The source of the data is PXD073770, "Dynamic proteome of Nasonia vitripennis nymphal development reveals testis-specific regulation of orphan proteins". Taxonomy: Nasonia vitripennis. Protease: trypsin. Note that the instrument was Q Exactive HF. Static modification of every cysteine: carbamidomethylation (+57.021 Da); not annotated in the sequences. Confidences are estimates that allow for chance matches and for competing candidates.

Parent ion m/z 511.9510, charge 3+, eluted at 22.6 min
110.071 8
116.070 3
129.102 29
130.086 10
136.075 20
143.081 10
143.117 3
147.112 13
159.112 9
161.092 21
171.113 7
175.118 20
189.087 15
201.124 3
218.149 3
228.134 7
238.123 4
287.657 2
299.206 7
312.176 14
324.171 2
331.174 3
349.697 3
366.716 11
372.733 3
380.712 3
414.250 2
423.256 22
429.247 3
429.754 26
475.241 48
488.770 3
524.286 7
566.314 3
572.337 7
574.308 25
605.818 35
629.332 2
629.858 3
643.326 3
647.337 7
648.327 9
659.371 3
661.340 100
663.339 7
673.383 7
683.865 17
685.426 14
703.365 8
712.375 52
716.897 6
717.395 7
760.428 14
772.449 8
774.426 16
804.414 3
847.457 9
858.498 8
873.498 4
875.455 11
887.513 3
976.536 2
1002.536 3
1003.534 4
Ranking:
  TSSKKDILSVYHR (confidence 99%)
Modified residues: none
Elemental formula: C67H112N20O21
Calculated mass: 1532.8311 Da
Error: +0.1 ppm
Matched intensity: 49%
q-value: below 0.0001
Protein: Apolipophorins (100120378, A0A7M7G5E8)
Order not fixed by the main ion series: none
Ion assignments:
175.118  y1+
312.176  y2+
475.241  y3+
238.123  y3++
574.308  y4+
287.657  y4++
661.340  y5+
331.174  y5++
774.426  y6+
887.513  y7+
1002.536  y8+
629.858  y10++
673.383  y11++
716.897  y12++
189.087  b2+
647.337  b6+
324.171  b6++
760.428  b7+
380.712  b7++
873.498  b8+
643.326  y5-H2O+
629.332  b6-H2O+
161.092  a2+
201.124  LS internal
110.071  immonium H
136.075  immonium Y
717.395  y12++ 13C
1003.534  y8+ 13C